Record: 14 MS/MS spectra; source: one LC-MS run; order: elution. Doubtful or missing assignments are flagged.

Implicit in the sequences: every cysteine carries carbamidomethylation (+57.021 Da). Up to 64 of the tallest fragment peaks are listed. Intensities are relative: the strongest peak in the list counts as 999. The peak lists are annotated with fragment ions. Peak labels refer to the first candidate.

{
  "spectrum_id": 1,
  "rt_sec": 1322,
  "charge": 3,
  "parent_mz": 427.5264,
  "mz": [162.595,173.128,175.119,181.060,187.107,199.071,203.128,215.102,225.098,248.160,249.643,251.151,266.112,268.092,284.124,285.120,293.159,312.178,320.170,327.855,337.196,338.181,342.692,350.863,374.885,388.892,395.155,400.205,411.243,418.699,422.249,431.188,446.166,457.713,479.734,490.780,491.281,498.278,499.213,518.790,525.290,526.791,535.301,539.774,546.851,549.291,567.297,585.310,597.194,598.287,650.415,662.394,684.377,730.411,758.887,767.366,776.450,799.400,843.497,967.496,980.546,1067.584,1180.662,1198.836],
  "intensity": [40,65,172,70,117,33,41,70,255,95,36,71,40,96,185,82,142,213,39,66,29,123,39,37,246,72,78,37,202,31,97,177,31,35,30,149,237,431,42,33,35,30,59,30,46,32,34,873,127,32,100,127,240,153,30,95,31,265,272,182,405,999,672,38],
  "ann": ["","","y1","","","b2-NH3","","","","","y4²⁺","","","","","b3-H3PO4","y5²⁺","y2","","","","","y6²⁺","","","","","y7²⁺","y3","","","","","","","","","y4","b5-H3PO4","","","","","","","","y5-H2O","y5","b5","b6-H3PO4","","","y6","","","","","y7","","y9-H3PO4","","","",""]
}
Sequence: SQS(+79.97)VDVSSVHR
Confidence: high
Runners-up: S(+79.97)QSVDVSSVHR - very low
The fragments leave the site open.
Calculated monoisotopic mass: 1279.5558 Da
Explained intensity: 35%

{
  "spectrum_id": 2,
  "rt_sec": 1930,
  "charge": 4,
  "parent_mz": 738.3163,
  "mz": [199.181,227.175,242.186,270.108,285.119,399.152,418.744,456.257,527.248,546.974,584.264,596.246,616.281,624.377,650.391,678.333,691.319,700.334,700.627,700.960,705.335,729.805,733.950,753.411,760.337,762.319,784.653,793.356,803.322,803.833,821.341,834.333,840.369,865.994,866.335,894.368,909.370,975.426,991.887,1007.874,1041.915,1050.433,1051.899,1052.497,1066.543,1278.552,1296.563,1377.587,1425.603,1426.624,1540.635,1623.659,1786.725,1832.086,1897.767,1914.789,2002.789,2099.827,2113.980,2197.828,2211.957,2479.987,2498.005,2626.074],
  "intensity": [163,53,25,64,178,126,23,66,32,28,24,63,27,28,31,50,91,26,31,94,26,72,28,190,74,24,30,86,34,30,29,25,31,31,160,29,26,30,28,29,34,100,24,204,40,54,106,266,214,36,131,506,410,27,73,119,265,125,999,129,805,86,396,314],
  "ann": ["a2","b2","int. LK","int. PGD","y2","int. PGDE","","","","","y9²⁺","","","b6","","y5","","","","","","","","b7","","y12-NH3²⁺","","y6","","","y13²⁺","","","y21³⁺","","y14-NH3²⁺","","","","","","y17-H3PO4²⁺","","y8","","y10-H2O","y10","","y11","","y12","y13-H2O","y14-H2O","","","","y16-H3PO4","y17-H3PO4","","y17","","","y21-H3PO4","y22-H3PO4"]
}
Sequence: LLKPGDEPS(+79.97)EYTDEEDMKDHQKHE
Confidence: moderate
Runners-up: LLKPGDEPSEYT(+79.97)DEEDMKDHQKHE - very low
The fragments leave the site open.

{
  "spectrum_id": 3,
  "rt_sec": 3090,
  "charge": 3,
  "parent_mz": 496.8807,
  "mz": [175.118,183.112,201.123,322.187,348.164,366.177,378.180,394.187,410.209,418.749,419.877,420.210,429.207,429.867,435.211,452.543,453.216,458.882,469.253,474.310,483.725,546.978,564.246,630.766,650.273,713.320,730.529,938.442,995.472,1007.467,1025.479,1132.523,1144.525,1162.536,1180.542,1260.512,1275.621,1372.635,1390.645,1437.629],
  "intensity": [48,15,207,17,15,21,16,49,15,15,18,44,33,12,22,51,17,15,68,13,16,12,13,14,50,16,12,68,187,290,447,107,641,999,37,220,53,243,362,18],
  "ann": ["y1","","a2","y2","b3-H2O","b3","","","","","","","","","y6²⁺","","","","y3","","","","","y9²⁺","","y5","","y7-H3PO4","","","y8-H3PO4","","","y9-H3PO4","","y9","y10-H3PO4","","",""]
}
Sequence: DLHSS(+79.97)REDFFR
Confidence: high
Runners-up: DLHS(+79.97)SREDFFR - very low
The fragments leave the site open.
Calculated monoisotopic mass: 1487.6195 Da
Explained intensity: 49%

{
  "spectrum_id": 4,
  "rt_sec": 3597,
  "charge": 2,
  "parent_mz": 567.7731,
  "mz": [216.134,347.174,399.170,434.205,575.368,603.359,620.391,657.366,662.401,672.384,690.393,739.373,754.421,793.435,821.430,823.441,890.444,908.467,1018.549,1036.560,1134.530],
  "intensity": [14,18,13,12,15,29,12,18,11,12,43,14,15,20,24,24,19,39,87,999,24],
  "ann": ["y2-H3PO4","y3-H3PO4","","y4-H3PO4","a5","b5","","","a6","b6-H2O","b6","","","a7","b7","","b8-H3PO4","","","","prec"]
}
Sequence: RVFSLSMS(+79.97)K
Confidence: high
Calculated monoisotopic mass: 1133.5304 Da
Explained intensity: 16%

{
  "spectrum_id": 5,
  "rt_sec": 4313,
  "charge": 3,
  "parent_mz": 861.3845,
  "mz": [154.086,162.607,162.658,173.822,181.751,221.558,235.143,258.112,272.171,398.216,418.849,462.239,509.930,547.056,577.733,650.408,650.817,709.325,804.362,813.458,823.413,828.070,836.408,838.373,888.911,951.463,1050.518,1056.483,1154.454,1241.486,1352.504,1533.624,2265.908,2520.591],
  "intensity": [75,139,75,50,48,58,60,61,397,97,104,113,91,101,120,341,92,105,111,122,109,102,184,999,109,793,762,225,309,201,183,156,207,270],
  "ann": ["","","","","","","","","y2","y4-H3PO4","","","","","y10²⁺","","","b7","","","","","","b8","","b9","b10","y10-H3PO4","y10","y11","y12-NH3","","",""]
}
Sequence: ARTDHGAEIVYQSPDISMDGS(+79.97)PR
Confidence: high
Calculated monoisotopic mass: 2581.1268 Da
Explained intensity: 60%

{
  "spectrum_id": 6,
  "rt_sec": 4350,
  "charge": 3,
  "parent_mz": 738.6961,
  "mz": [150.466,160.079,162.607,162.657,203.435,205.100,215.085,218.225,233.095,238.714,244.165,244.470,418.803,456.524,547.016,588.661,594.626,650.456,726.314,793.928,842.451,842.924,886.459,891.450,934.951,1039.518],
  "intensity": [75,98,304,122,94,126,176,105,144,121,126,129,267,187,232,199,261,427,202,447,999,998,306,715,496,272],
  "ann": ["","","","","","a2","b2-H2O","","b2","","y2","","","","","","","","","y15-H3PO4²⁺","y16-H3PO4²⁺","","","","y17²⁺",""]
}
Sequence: MTISPPPETKPTLS(+79.97)PSPEPK
Confidence: low
Runners-up: MTISPPPETKPTLSPS(+79.97)PEPK - very low; MTISPPPETKPT(+79.97)LSPSPEPK - very low
The fragments leave the site open.

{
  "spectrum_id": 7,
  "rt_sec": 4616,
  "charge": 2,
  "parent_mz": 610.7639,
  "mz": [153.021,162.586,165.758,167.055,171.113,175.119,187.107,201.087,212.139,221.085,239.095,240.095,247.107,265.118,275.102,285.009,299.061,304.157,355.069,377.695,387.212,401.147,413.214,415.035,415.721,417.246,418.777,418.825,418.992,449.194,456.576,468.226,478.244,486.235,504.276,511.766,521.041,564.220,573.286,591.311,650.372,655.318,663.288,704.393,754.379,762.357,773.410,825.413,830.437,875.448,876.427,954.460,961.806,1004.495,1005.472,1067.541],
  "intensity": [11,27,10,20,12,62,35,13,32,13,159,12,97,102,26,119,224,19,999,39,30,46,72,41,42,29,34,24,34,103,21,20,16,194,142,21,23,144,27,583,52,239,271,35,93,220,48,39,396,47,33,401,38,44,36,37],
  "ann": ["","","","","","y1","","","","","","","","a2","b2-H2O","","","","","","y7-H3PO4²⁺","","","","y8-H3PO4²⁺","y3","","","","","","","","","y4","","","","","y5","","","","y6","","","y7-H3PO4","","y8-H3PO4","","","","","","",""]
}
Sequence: EYGS(+79.97)LSSLER
Confidence: very high
Calculated monoisotopic mass: 1219.5122 Da
Explained intensity: 26%

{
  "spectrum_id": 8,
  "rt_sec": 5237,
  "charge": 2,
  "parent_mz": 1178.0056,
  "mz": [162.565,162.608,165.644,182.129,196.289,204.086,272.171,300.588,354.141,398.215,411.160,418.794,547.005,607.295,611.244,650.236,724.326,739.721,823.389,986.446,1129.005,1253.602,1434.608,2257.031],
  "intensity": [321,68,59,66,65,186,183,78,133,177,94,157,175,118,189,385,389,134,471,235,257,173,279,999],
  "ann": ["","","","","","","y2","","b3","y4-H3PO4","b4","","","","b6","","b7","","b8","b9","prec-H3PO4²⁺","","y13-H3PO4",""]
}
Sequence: TDHGAEIVYQSPDISMDGS(+79.97)PR
Confidence: high
Calculated monoisotopic mass: 2353.9886 Da
Explained intensity: 45%

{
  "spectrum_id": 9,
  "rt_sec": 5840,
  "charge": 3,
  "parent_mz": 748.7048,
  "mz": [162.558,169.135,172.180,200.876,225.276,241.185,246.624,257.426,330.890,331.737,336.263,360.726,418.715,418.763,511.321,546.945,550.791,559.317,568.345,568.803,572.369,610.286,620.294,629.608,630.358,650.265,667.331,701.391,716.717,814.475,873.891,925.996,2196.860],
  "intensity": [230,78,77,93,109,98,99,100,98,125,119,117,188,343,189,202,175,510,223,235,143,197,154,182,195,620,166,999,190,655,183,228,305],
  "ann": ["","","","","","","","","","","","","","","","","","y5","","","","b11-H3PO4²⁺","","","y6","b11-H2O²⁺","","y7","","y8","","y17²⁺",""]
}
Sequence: S(+79.97)PEDTRPTPQQLLAAPSLSR
Confidence: high
Calculated monoisotopic mass: 2243.0947 Da
Explained intensity: 45%

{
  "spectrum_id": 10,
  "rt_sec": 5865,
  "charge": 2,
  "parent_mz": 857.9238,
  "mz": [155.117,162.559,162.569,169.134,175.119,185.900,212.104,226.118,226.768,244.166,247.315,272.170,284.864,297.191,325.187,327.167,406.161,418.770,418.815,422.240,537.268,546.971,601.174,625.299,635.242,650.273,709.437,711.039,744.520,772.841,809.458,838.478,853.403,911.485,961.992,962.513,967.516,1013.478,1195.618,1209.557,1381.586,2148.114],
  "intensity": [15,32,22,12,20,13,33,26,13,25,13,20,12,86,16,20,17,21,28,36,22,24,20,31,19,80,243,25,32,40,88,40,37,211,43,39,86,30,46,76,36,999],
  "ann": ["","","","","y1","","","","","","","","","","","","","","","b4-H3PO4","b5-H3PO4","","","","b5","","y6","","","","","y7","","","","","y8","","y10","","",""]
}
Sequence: (-17.03)-QKT(+79.97)VDLEEPPIVQR
Confidence: high
Calculated monoisotopic mass: 1713.8339 Da
Explained intensity: 19%

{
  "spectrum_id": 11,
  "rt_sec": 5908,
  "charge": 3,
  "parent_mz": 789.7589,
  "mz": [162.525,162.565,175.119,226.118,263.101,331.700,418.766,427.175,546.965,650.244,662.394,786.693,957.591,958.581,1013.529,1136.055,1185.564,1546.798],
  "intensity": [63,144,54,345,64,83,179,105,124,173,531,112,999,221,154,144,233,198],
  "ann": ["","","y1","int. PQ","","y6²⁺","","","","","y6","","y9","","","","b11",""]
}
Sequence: VERPPS(+79.97)PLSAAPQPVVPPVPPR
Confidence: low
Runners-up: VERPPSPLS(+79.97)AAPQPVVPPVPPR - very low
The fragments leave the site open.

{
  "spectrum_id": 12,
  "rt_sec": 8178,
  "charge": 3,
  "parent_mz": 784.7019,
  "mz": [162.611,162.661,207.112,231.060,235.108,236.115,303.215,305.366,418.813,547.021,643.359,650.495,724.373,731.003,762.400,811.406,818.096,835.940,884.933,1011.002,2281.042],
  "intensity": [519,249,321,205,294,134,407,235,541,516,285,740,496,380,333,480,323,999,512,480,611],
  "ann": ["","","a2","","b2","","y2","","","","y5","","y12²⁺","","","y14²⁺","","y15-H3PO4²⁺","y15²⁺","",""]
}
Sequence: FSDSFFSSPVSLIQS(+79.97)PQDKR
Confidence: high
Runners-up: FSDSFFSSPVS(+79.97)LIQSPQDKR - very low
The fragments leave the site open.
Calculated monoisotopic mass: 2351.0835 Da
Explained intensity: 42%

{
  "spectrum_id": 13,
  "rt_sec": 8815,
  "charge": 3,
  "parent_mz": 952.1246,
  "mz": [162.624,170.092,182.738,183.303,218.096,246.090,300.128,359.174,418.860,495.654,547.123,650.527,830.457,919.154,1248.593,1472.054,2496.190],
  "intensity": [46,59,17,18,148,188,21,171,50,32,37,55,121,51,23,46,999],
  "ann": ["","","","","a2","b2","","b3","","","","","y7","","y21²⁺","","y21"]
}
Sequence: NMIPFDQMTIEDLNNTFPETKLDK
Confidence: low

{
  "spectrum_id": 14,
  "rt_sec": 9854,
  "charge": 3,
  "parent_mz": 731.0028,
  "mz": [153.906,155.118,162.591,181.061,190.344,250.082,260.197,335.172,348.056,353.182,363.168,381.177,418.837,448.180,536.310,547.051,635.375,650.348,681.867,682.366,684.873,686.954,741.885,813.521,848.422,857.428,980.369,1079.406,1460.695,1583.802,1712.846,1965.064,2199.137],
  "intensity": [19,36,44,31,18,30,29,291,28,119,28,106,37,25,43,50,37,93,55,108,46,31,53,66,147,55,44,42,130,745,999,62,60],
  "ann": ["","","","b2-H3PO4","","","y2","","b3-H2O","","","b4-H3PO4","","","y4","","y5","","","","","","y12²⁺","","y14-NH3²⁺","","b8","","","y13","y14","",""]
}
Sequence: (-17.03)-QS(+79.97)SIETDRVSQDFVEFLK
Confidence: low
Runners-up: (-17.03)-QSS(+79.97)IETDRVSQDFVEFLK - very low
The fragments leave the site open.

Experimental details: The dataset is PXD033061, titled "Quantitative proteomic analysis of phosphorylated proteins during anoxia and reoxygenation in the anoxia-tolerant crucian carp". Source species: Carassius carassius. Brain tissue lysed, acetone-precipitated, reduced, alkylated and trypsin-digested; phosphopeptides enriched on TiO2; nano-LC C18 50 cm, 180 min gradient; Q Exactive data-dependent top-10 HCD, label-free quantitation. Sample details: material: brain; extract: phosphopeptides (TiO2 enrichment). The peptides come from proteins digested with trypsin. Mass spectrometer used: Q Exactive.